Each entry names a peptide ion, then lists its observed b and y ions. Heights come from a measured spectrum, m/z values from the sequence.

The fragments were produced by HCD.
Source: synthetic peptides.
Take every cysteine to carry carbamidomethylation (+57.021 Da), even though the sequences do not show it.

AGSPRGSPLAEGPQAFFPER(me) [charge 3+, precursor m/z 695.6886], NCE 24
189.135 3 y(1)
412.225 7 b(9)++
415.230 39 y(3)
447.743 14 b(10)++
503.261 100 y(8)++
512.265 15 b(11)++
531.772 49 y(9)++
540.775 27 b(12)++
562.298 46 y(4)
589.302 4 b(13)++
596.293 17 y(10)++
613.305 7 b(7)
631.812 6 y(11)++
653.331 35 b(14)++
688.849 75 b(15)++
709.367 85 y(5)
762.384 25 b(16)++
780.404 46 y(6)
823.442 21 b(9)
835.918 11 b(17)++
894.479 33 b(10)
908.462 8 y(7)
1005.515 29 y(8)
1023.522 53 b(11)
1062.537 16 y(9)
1080.543 59 b(12)
1191.579 7 y(10)

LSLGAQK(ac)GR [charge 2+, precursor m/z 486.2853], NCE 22
175.119 1 y(1)
201.123 25 b(2)
232.140 11 y(2)
301.174 2 y(5)++
314.207 3 b(3)
329.685 2 y(6)++
371.229 5 b(4)
386.227 100 y(7)++
402.246 13 y(3)
429.743 23 y(8)++
442.266 5 b(5)
530.305 24 y(4)
570.325 3 b(6)
601.342 19 y(5)
658.363 82 y(6)
740.430 3 b(7)
771.447 34 y(7)
858.479 19 y(8)

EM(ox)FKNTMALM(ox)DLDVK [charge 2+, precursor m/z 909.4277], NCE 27
147.113 50 y(1)
246.181 100 y(2)
277.085 30 b(2)
361.208 20 y(3)
424.154 20 b(3)
474.292 40 y(4)
666.292 10 b(5)
697.855 20 y(12)++
736.355 30 y(6)
771.389 20 y(13)++
786.841 10 b(13)++
849.439 20 y(7)
898.380 10 b(7)
920.476 40 y(8)
1051.516 20 y(9)
1152.564 30 y(10)
1229.536 10 b(10)
1266.607 60 y(11)
1344.563 10 b(11)
1394.702 20 y(12)
1541.770 10 y(13)
1572.674 20 b(13)